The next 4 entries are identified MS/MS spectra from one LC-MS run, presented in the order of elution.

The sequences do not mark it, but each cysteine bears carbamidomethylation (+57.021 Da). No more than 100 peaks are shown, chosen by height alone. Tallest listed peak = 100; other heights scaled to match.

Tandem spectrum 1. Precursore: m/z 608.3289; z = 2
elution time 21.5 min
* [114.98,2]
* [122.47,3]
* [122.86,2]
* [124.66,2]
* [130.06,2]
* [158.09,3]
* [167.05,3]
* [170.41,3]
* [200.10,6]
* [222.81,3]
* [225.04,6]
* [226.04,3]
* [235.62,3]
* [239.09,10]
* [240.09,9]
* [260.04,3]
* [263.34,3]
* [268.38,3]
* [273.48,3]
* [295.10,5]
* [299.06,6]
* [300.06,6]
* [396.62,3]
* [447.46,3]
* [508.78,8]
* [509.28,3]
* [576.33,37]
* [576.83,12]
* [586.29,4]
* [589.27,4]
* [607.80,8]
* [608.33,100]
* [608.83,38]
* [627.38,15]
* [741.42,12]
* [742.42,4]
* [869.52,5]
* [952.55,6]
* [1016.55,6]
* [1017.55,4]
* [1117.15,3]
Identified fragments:
- y_5, 627.38
- y_6, 741.42
- y_7, 869.52
- y_8, 1016.55
- y_8 2+, 508.78
- b_2, 200.10
- b_5, 589.27
- y_1-NH3, 158.09
- y_8-CH4SO, 952.55
- parent-CH4SO 2+, 576.33
- parent 2+, 608.33
- y_8 2+ 13C, 509.28
- parent-CH4SO 2+ 13C, 576.83
- parent 2+ 13C, 608.83
- y_6 13C, 742.42
- y_8 13C, 1017.55
Suggested sequence: AQM[+15.9949]KNPILER
Probability correct: 0.90

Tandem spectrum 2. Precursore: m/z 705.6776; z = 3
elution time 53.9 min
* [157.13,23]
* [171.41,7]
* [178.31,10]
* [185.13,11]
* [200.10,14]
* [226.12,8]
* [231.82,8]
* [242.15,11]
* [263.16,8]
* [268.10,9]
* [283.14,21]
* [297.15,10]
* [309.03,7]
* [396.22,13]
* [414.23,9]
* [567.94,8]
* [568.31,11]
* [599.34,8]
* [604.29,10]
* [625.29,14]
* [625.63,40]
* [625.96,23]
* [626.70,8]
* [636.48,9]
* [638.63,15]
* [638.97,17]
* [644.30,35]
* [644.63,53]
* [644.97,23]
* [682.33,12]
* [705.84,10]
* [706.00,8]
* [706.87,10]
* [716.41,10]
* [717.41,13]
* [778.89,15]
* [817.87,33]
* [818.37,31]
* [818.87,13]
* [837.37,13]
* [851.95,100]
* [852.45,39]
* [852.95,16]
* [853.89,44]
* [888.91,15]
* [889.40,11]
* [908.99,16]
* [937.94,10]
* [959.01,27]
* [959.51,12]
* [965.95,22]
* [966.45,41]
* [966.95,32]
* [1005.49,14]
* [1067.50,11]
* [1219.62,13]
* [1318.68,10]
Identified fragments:
- y_7, 837.37
- y_14 2+, 817.87
- y_16 2+, 888.91
- y_17 3+, 625.29
- y_18 2+, 965.95
- y_18 3+, 644.30
- b_2, 185.13
- b_3, 242.15
- y_4-NH3 2+, 200.10
- a_2, 157.13
- y_18 3+ 13C, 644.63
- y_18 3+ 13C2, 644.97
- y_14 2+ 13C, 818.37
- y_14 2+ 13C2, 818.87
- y_16 2+ 13C, 889.40
- y_18 2+ 13C, 966.45
- y_18 2+ 13C2, 966.95
Suggested sequence: ALGPAATM[+15.9949]AVELHYEEGSPR
Probability correct: 0.90

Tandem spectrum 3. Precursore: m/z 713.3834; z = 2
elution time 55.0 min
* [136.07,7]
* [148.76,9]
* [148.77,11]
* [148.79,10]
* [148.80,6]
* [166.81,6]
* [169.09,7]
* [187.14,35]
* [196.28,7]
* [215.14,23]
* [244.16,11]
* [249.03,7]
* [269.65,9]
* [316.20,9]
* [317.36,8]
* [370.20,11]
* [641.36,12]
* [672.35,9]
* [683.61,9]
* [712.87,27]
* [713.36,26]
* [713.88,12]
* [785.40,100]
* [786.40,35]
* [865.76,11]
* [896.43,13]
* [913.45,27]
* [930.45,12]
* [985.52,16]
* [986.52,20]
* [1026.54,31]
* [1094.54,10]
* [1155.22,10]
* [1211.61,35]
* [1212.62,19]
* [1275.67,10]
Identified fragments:
- y_2, 244.16
- y_7, 785.40
- y_8, 913.45
- y_9, 1026.54
- y_11, 1211.61
- b_2, 215.14
- b_6, 641.36
- y_8-NH3, 896.43
- a_2, 187.14
- int(QLQ), 370.20
- y_7 13C, 786.40
- y_11 13C, 1212.62
Suggested sequence: TLGQLQPDELSPK
Probability correct: 0.90

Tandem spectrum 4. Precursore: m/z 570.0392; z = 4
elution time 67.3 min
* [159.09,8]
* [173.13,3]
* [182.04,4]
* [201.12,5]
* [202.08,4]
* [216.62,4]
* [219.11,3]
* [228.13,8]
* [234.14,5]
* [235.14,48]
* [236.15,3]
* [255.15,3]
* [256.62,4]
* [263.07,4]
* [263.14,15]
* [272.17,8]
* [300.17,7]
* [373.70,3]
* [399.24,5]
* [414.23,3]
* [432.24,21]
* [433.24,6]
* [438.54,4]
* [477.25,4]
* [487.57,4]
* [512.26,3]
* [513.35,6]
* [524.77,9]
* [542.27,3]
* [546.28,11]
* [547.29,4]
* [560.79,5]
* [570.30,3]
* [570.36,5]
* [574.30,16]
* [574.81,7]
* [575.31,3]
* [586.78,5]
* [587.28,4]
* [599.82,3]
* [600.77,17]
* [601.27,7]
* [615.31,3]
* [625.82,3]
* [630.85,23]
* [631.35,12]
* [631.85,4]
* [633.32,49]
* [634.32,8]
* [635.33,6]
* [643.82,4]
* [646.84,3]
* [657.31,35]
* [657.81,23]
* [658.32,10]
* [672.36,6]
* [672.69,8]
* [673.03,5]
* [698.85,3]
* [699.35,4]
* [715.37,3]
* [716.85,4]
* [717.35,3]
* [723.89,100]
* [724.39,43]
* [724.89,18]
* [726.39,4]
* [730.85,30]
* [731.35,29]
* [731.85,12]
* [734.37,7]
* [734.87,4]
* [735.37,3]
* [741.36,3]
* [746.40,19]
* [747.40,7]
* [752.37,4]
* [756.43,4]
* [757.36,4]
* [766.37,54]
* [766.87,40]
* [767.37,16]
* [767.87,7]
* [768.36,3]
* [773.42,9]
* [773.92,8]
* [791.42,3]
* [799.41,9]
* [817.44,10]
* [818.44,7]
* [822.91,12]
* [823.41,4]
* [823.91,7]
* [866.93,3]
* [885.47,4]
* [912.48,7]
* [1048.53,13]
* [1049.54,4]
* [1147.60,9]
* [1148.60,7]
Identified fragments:
- y_2, 234.14
- y_4, 432.24
- y_4 2+, 216.62
- y_5, 546.28
- y_6, 633.32
- y_7, 746.40
- y_7 2+, 373.70
- y_8, 817.44
- y_18 3+, 672.36
- b_2, 263.07
- b_10 2+, 600.77
- b_11 2+, 657.31
- b_11 3+, 438.54
- b_12 2+, 730.85
- b_12 3+, 487.57
- b_13 2+, 766.37
- b_14 2+, 822.91
- y_4-H2O, 414.23
- y_6-H2O, 615.31
- b_13-H2O 2+, 757.36
- int(LS-CO), 173.13
- int(LS), 201.12
- int(SN), 202.08
- int(FA), 219.11
- y_4 13C, 433.24
- y_5 13C, 547.29
- b_10 2+ 13C, 601.27
- y_6 13C, 634.32
- b_11 2+ 13C, 657.81
- b_11 2+ 13C2, 658.32
- y_18 3+ 13C, 672.69
- y_18 3+ 13C2, 673.03
- b_12 2+ 13C, 731.35
- b_12 2+ 13C2, 731.85
- y_7 13C, 747.40
- b_13 2+ 13C, 766.87
- b_13 2+ 13C2, 767.37
- b_13 2+ 13C3, 767.87
- y_8 13C, 818.44
- b_14 2+ 13C, 823.41
- b_14 2+ 13C2, 823.91
Suggested sequence: DM[+15.9949]ASFHERPIIFALSNPTSK
Probability correct: 0.90
Probable co-eluting peptide: YVWLVYEQDRPLK, 3+, precursor 570.31. Ions: b_2 263.14, y_4 513.35, y_6 756.43, y_7 885.47, y_8 1048.53, y_9 1147.60

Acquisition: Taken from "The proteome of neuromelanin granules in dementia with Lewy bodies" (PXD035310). The analysed material came from Homo sapiens. The protease here was trypsin. Acquisition: HCD on Orbitrap Fusion Lumos.